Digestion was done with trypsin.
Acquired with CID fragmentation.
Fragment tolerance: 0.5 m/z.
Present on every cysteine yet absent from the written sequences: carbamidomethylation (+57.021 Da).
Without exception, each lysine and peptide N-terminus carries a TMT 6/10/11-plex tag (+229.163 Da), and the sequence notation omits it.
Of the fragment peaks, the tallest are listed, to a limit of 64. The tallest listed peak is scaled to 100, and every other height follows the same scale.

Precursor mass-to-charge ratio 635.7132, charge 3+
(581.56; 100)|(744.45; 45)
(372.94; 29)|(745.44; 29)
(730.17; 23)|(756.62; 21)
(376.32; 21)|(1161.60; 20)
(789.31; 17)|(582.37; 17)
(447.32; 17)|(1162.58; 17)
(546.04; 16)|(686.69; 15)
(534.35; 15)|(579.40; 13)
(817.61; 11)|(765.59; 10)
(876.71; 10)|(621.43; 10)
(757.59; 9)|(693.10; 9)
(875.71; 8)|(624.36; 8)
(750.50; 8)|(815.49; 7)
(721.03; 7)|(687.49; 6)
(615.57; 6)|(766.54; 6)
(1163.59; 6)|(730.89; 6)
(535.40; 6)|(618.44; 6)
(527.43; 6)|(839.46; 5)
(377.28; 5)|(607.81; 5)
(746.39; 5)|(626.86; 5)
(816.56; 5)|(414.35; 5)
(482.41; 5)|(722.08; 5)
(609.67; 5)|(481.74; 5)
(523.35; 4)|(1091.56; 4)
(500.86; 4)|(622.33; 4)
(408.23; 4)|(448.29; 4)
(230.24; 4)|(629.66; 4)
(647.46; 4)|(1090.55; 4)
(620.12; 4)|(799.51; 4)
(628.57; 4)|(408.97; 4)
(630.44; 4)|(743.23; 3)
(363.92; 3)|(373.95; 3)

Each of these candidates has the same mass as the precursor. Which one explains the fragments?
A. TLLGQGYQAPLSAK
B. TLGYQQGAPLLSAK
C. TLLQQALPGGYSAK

Answer: A
Compare the matched b and y ions: 13 for A, 6 for B and 4 for C.

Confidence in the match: 99%
Annotated peaks:
mz,ion
376.32,y1 +K
447.32,y2 +A
534.35,y3 +S
647.46,y4 +L
744.45,y5 +P
372.94,y5^2
815.49,y6 +A
408.23,y6^2
799.51,b6
481.74,b7^2 +Y
1090.55,b8 +Q
546.04,b8^2
1161.60,b9 +A
581.56,b9^2
686.69,b11^2 +PL
730.17,b12^2 +S
765.59,b13^2 +A
756.62,b13-18^2
377.28,y1 13C
448.29,y2 13C
535.40,y3 13C
1162.58,b9 13C